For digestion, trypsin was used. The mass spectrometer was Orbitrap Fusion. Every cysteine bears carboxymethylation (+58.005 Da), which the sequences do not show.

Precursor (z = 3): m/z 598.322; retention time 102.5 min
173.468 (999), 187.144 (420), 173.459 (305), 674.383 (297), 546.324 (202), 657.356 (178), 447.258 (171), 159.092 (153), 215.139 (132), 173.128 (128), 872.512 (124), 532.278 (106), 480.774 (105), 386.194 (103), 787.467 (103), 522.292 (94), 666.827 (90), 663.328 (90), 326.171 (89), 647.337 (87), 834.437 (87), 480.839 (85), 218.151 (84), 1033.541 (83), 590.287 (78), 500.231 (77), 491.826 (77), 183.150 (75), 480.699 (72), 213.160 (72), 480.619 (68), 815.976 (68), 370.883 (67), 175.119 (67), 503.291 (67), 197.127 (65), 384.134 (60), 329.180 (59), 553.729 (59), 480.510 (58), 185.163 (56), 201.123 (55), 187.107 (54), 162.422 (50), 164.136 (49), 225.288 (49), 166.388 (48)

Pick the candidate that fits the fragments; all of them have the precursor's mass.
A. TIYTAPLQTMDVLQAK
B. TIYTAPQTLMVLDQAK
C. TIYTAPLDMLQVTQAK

The peptide is TIYTAPLDMLQVTQAK (C).

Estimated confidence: 99%
Labelled peaks: 187.14 -> a2+, 197.13 -> b2-H2O+, 201.12 -> y2-NH3+, 215.14 -> b2+, 218.15 -> y2+, 326.17 -> internal PLD, 329.18 -> y3-NH3+, 447.26 -> y4+, 532.28 -> b5-H2O+, 546.32 -> y5+, 647.34 -> b6+, 657.36 -> y6-NH3+, 674.38 -> y6+, 787.47 -> y7+, 1033.54 -> y9+